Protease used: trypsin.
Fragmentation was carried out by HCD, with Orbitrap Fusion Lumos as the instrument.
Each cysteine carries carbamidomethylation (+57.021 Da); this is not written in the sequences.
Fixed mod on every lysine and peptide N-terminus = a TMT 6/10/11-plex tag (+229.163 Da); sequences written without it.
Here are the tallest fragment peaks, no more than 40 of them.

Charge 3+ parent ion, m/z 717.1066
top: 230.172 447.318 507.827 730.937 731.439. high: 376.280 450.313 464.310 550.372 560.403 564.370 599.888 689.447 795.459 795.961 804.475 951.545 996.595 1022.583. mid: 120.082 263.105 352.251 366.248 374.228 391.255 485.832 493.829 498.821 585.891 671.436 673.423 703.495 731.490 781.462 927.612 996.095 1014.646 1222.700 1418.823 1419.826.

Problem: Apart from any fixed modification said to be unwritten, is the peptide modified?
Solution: No.

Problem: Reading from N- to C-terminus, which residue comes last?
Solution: The residue is lysine (K).

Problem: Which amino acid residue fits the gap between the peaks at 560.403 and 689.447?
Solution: The residue matching the gap of 129.044 is glutamate (E), residue mass 129.043.

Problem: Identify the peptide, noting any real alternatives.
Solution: GSKPVSLAFDEIAK, 99%

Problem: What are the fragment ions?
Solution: 376.280 [y1+]; 447.318 [y2+]; 560.403 [y3+]; 689.447 [y4+]; 804.475 [y5+]; 951.545 [y6+]; 1022.583 [y7+]; 1222.700 [y9+]; 1418.823 [y11+]; 374.228 [b2+]; 731.490 [b3+]; 366.248 [b3++]; 927.612 [b5+]; 464.310 [b5++]; 1014.646 [b6+]; 507.827 [b6++]; 564.370 [b7++]; 599.888 [b8++]; 673.423 [b9++]; 730.937 [b10++]; 795.459 [b11++]; 671.436 [y4-H2O+]; 498.821 [b6-H2O++]; 703.495 [a3+]; 263.105 [FD internal]; 120.082 [imm(F)]; 230.172 [whole tag]; 731.439 [b10++ M+1]; 795.961 [b11++ M+1]; 1419.826 [y11+ M+1]